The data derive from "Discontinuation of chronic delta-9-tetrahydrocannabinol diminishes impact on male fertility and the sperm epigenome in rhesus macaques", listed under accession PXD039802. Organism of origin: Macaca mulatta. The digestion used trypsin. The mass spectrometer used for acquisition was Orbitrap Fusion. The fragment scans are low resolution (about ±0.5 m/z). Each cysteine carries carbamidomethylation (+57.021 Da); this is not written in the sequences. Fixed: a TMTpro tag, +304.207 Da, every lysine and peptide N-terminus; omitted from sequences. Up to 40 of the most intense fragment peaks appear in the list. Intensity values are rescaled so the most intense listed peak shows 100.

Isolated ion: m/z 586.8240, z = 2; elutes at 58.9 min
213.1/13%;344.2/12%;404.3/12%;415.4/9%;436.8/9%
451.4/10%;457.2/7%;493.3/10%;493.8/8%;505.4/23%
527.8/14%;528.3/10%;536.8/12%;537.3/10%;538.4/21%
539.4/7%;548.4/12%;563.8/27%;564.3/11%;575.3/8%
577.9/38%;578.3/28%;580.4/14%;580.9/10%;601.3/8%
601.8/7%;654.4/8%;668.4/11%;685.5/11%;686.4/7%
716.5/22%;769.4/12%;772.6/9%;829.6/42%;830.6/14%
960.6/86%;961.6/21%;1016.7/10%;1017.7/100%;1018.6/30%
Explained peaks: 213.1 -> y2 | 344.2 -> y3 | 404.3 -> b1 | 457.2 -> y4 | 505.4 -> b2 | 577.9 -> precursor-H2O^2 | 668.4 -> y6 | 716.5 -> b4 | 769.4 -> y7 | 829.6 -> b5 | 830.6 -> b5 iso1 | 960.6 -> b6 | 961.6 -> b6 iso1 | 1017.7 -> b7 | 1018.6 -> b7 iso1
Candidates, best first:
1) VTPNLMGH (99%)
Mods: only the fixed ones
Molecular formula: C45[13C]7H86N12[15N]2O14S
Monoisotopic mass: 1171.6344 Da
Error: -0.8 ppm
Protein match: Extracellular matrix protein 1 (ECM1, A0A5K1UPK1)
Protein positions: 444-451
Neutral mass: 1171.633 Da